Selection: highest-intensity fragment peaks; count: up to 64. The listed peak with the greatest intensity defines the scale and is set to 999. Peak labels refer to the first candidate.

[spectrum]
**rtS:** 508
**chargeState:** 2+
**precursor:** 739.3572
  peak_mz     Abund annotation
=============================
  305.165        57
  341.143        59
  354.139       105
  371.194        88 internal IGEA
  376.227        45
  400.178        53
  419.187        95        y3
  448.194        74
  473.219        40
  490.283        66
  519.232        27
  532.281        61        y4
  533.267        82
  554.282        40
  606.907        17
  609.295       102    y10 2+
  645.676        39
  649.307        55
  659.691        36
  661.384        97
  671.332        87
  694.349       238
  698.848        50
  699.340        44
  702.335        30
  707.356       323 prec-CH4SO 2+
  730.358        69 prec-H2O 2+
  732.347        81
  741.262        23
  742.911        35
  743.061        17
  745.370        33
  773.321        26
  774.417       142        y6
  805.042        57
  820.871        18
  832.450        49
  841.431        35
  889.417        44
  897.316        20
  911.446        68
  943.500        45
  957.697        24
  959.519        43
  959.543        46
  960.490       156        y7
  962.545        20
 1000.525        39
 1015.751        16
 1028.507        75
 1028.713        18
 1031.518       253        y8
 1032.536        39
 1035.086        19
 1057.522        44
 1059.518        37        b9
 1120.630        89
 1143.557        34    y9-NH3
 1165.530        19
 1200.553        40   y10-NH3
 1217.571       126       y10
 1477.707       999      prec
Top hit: M(+15.99)IGEAWNKLDER [very high]
Modified residues: oxidation on M1 | Formula: C63H100N18O21S | Theoretical neutral mass: 1476.7031 Da | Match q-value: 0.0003 | Protein: High mobility group protein B1, putative (HMGB1, A0A0Y9V4X8) | Residues: 65-76 | Precursor neutral mass: 1476.700 Da | Stretches of unproven order: M1-I2, G3-E4, N7-K8, D10-R12

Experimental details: Protease: trypsin.